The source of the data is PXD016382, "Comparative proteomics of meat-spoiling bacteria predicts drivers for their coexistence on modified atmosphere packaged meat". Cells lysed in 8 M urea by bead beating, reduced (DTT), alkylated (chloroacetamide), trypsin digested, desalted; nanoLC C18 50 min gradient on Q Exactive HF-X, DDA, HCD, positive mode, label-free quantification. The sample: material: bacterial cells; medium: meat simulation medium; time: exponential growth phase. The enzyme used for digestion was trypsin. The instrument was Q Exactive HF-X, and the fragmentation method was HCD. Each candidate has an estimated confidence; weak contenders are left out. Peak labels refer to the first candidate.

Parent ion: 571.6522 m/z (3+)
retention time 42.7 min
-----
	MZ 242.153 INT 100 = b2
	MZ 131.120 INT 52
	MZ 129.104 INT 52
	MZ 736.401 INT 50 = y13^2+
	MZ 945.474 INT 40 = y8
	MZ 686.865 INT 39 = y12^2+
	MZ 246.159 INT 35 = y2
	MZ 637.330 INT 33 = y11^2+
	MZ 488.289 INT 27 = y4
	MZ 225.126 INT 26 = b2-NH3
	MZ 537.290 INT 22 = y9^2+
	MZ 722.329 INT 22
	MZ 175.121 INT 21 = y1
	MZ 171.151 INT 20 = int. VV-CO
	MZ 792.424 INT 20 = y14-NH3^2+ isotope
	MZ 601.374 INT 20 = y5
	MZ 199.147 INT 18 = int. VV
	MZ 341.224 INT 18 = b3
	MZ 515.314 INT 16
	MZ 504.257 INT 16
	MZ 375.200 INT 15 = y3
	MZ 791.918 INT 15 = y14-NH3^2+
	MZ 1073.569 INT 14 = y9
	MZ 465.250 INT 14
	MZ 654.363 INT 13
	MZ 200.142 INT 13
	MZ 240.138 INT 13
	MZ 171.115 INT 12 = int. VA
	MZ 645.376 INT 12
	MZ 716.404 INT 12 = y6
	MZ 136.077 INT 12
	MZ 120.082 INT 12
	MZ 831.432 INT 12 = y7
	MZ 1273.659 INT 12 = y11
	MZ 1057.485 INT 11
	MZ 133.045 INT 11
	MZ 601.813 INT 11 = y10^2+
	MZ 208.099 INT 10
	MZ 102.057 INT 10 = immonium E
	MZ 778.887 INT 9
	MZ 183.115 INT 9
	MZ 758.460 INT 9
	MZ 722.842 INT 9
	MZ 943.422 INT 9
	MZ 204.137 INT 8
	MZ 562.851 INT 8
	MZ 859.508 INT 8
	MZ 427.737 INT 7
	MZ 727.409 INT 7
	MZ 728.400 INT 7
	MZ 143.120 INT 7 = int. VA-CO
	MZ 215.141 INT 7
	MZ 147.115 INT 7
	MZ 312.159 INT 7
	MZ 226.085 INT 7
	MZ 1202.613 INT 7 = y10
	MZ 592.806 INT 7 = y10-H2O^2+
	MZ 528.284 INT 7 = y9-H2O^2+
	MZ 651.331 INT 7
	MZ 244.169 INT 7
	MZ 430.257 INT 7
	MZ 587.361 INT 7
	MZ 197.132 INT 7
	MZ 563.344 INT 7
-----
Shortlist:
- LQVVAEKNDDILEAR (prob. 0.99)
Mods: none
Formula: C73H125N21O26
Precursor mass error: +14.2 ppm
Backbone bonds with an ion: 13 of 14
Source protein: Class Ib ribonucleoside-diphosphate reductase assembly flavoprotein NrdI (KII88_06390, A0AB35G0D8)
Residues: 22-36
Protein's organism: Leuconostoc gelidum
Observed mass: 1711.935 Da
Residues whose order the peaks leave open: L1-Q2